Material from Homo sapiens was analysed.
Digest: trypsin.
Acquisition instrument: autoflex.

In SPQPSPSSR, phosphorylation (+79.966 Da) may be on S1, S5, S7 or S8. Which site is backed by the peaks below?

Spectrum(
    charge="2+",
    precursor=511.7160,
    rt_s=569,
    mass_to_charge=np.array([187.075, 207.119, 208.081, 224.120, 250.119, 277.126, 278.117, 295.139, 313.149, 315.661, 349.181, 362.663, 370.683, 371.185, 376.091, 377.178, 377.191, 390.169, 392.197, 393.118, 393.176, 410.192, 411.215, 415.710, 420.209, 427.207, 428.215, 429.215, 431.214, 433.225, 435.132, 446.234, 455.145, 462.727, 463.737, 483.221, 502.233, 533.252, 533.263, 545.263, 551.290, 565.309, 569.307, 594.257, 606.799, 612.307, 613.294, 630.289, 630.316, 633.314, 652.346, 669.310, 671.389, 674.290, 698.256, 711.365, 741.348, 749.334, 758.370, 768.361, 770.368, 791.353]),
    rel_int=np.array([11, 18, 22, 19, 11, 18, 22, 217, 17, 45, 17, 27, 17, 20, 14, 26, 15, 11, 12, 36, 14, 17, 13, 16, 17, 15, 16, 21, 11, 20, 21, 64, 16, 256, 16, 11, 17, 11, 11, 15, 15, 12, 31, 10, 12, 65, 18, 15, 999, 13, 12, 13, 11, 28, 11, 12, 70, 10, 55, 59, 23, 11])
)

The answer is S1, corresponding to S[Phospho]PQPSPSSR. The assignment to S1 agrees with y6(2+) at 315.661, y6 at 630.316 and y7 at 758.370, while the assignment to S5 does not. When tested against y4 at 446.234, y6 at 630.316 and y7 at 758.370, the placement at S1 holds and the placement at S7 does not. The ions y4 at 446.234, y6 at 630.316 and y7 at 758.370 fit S1 and not S8.

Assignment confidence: firm
Peak identities: 295.139 b3-H3PO4, 313.149 int QPS, 315.661 y6(2+), 349.181 y3, 370.683 y7-H2O(2+), 376.091 b3-NH3, 393.118 b3, 428.215 y8(2+), 446.234 y4, 462.727 precursor-H3PO4(2+), 533.263 y5, 612.307 y6-H2O, 613.294 y6-NH3, 630.316 y6, 741.348 y7-NH3, 758.370 y7